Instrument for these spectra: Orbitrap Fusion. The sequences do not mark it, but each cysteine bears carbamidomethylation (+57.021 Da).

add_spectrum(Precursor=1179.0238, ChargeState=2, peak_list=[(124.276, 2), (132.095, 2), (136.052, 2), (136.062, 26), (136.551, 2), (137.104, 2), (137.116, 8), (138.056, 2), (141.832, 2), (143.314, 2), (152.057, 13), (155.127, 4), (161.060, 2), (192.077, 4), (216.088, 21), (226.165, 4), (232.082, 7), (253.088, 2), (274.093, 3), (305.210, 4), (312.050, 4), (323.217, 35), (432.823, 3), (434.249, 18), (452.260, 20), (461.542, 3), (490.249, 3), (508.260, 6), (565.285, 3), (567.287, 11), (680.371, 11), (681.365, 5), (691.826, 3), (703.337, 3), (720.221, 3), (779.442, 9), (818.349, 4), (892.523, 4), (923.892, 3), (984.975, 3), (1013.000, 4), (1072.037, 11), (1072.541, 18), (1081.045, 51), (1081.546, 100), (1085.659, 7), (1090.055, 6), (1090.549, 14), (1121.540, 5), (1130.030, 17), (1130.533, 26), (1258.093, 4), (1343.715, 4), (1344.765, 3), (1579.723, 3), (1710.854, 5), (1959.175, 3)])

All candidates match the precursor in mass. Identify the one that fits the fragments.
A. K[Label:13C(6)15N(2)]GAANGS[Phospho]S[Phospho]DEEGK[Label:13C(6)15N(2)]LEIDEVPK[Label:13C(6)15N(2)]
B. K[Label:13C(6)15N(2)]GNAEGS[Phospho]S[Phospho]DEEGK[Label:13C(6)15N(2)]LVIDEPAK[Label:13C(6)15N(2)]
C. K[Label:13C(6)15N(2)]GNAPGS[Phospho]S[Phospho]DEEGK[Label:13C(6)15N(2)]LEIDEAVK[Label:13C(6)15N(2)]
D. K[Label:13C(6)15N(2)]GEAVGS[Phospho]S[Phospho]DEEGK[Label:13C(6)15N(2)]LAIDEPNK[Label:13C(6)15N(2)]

Answer B: K[Label:13C(6)15N(2)]GNAEGS[Phospho]S[Phospho]DEEGK[Label:13C(6)15N(2)]LVIDEPAK[Label:13C(6)15N(2)].

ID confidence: 0.99
Fragment matches:
* 137.116 = y1-H2O
* 155.127 = y1
* 226.165 = y2
* 305.210 = y3-H2O
* 323.217 = y3
* 434.249 = y4-H2O
* 452.260 = y4
* 490.249 = b5-H2O
* 508.260 = b5
* 565.285 = b6
* 567.287 = y5
* 680.371 = y6
* 681.365 = y6 iso1
* 779.442 = y7
* 892.523 = y8
* 1085.659 = y10
* 1130.030 = precursor-H3PO4++
* 1130.533 = precursor-H3PO4++ iso1